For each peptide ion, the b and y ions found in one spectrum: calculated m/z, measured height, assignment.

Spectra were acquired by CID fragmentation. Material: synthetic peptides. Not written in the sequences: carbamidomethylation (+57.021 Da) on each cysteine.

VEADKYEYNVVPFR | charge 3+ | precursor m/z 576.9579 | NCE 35
210.124	1	y_3++
229.118	9	b_2
259.658	2	y_4++
300.155	1	b_3
366.214	2	y_6++
419.240	45	y_3
447.745	2	y_7++
499.727	3	b_8++
518.309	40	y_4
543.277	3	b_5
556.748	11	b_9++
606.283	24	b_10++
617.377	10	y_5
655.817	9	b_11++
715.359	6	y_11++
731.420	5	y_6
750.878	100	y_12++
815.399	9	y_13++
835.383	3	b_7
998.447	4	b_8
1112.490	4	b_9
1211.558	3	b_10

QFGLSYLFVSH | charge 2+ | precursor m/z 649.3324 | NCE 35
243.109	12	y_2
276.134	8	b_2
333.156	4	b_3
342.177	16	y_3
446.240	8	b_4
489.246	52	y_4
602.330	36	y_5
765.393	48	y_6
852.425	100	y_7
965.509	4	y_8
1022.531	36	y_9

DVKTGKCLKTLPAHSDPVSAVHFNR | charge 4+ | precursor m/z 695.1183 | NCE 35
215.103	2	b_2
224.791	2	y_5+++
251.137	1	b_5++
287.148	10	y_4++
289.162	4	y_2
315.184	1	b_6++
336.682	5	y_5++
343.198	3	b_3
344.195	3	b_9+++
372.201	5	y_6++
377.878	3	b_10+++
381.196	1	y_10+++
395.200	1	b_7++
410.207	1	y_11+++
415.717	10	y_7++
436.230	20	y_3
444.245	8	b_4
447.923	1	b_12+++
451.742	2	b_8++
455.893	10	y_12+++
465.251	4	y_8++
471.603	6	b_13+++
501.267	4	b_5
511.923	31	y_14+++
513.778	47	y_9++
515.789	18	b_9++
517.289	16	b_14+++
546.299	21	b_15+++
549.618	8	y_15+++
566.313	16	b_10++
571.291	10	y_10++
573.289	50	y_4
583.301	11	y_16+++
584.642	100	b_16+++
614.807	23	y_11++
616.993	28	b_17+++
622.855	43	b_11++
625.999	4	y_17+++
629.362	21	b_6
650.016	36	b_18+++
663.694	29	y_18+++
671.382	16	b_12++
672.358	23	y_5
679.026	25	b_19+++
683.337	40	y_12++
702.705	3	b_20+++
706.900	10	b_13++
717.037	9	y_19+++
718.855	9	y_13++
735.728	12	b_21+++
743.395	22	y_6
759.736	16	y_20+++
767.381	92	y_14++
775.430	13	b_14++
778.743	23	y_21+++
781.414	14	b_22+++
789.392	6	b_7
812.425	44	y_22+++
818.946	11	b_15++
823.924	15	y_15++
830.427	51	y_7
855.124	36	y_23+++
868.451	15	b_24+++
874.447	33	y_16++
876.459	61	b_16++
888.146	3	y_24+++
902.476	15	b_8
924.985	5	b_17++
929.495	9	y_8
938.495	9	y_17++
974.520	6	b_18++
995.037	3	y_18++
1018.036	2	b_19++
1026.548	59	y_9
1030.571	8	b_9
1053.554	11	b_20++
1075.052	3	y_19++
1103.089	16	b_21++
1131.619	3	b_10
1141.575	5	y_10
1228.607	8	y_11
1244.703	5	b_11
1245.152	6	b_23++

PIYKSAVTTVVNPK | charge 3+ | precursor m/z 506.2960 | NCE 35
211.144	18	b_2
229.142	3	y_4++
244.166	16	y_2
278.676	5	y_5++
329.200	13	y_6++
330.689	5	b_6++
358.208	13	y_3
374.207	8	b_3
379.724	42	y_7++
429.258	5	y_8++
430.747	21	b_8++
457.277	100	y_4
464.777	11	y_9++
481.271	29	b_9++
530.805	32	b_10++
556.345	84	y_5
572.340	13	y_11++
580.340	11	b_11++
589.334	8	b_5
637.361	13	b_12++
653.872	89	y_12++
657.393	82	y_6
660.372	37	b_6
685.888	13	b_13++
710.414	50	y_13++
758.441	61	y_7
759.440	63	b_7
857.509	3	y_8
860.488	16	b_8
961.535	8	b_9
1015.578	8	y_10

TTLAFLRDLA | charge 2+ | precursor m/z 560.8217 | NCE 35
203.103	11	b_2
316.187	6	b_3
318.166	3	y_3
367.713	3	y_6++
387.224	18	b_4
402.242	2	b_7++
403.232	1	y_7++
459.756	45	b_8++
474.267	30	y_4
510.298	6	y_9++
516.298	100	b_9++
534.292	20	b_5
587.351	40	y_5
647.376	9	b_6
734.420	58	y_6
803.477	19	b_7
805.457	43	y_7
918.504	83	b_8
1031.588	4	b_9

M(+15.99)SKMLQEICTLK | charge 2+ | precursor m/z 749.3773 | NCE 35
235.075	6	b_2
260.197	6	y_2
361.245	18	y_3
363.170	6	b_3
432.701	6	b_7++
446.234	3	y_7++
489.243	9	b_8++
494.210	21	b_4
521.275	48	y_4
568.296	6	y_9++
607.294	27	b_5
619.783	3	b_10++
632.344	67	y_10++
634.359	48	y_5
676.325	21	b_11++
735.353	18	b_6
763.402	42	y_6
864.395	21	b_7
891.460	64	y_7
977.479	27	b_8
1004.544	91	y_8
1135.585	100	y_9
1137.510	12	b_9
1238.558	9	b_10
1263.680	6	y_10
1351.642	15	b_11

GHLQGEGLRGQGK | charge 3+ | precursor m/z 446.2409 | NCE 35
147.113	3	y_1
195.088	24	b_2
204.134	1	y_2
308.172	13	b_3
358.214	10	y_7++
389.214	4	y_4
396.704	1	b_8++
422.735	2	y_8++
436.230	9	b_4
451.246	2	y_9++
474.754	2	b_9++
515.275	27	y_10++
545.315	2	y_5
567.294	12	b_11++
571.817	100	y_11++
595.805	6	b_12++
622.294	4	b_6
715.421	2	y_7
901.485	2	y_9

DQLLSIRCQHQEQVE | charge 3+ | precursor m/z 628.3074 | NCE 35
244.093	7	b_2
247.129	2	y_2
357.177	5	b_3
470.261	2	b_4
557.293	2	b_5
607.273	3	y_9++
663.815	3	y_10++
690.346	2	b_11++
707.331	18	y_11++
754.867	3	b_12++
763.873	27	y_12++
818.897	44	b_13++
820.415	32	y_13++
868.431	100	b_14++

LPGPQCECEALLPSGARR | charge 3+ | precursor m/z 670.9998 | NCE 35
322.185	12	y_6++
378.727	6	y_7++
470.788	12	y_9++
535.309	3	y_10++
615.325	15	y_11++
643.363	35	y_6
653.308	44	b_6
679.846	6	y_12++
756.448	3	y_7
759.861	38	y_13++
782.350	6	b_7
823.891	12	y_14++
872.417	21	y_15++
900.928	100	y_16++
918.940	9	b_17++
940.569	6	y_9
949.454	26	y_17++
1071.423	6	b_9
1142.460	9	b_10
1255.545	6	b_11

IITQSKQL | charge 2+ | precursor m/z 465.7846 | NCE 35
227.175	25	b_2
260.160	9	y_2
328.223	6	b_3
352.701	16	y_6++
388.255	7	y_3
400.237	19	b_7++
409.243	7	y_7++
456.282	100	b_4
475.287	7	y_4
543.314	4	b_5
603.346	7	y_5
671.409	27	b_6
704.394	79	y_6
799.467	21	b_7
817.478	6	y_7

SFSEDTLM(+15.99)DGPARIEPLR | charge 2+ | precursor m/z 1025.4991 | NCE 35
385.256	9	y_3
504.801	43	y_9++
514.298	2	y_4
566.209	2	b_5
627.382	2	y_5
667.257	3	b_6
742.898	27	y_13++
768.854	3	b_14++
780.341	4	b_7
783.484	1	y_6
800.412	3	y_14++
854.521	1	y_7
864.933	1	y_15++
908.449	1	y_16++
927.376	2	b_8
951.573	2	y_8
1008.595	100	y_9
1042.403	11	b_9
1665.742	5	b_15
1875.879	1	b_17

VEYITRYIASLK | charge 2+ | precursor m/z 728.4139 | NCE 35
229.118	4	b_2
260.197	4	y_2
347.229	11	y_3
381.711	3	b_6++
392.182	6	b_3
418.266	11	y_4
463.243	2	b_7++
476.285	2	y_8++
505.266	4	b_4
519.785	2	b_8++
531.350	3	y_5
532.827	5	y_9++
555.303	2	b_9++
598.819	3	b_10++
606.313	9	b_5
614.358	100	y_10++
655.361	3	b_11++
678.880	14	y_11++
694.413	7	y_6
762.414	6	b_6
850.515	6	y_7
925.478	11	b_7
951.562	15	y_8
1038.562	24	b_8
1064.646	7	y_9
1109.599	23	b_9
1196.631	21	b_10
1227.710	8	y_10
1309.715	28	b_11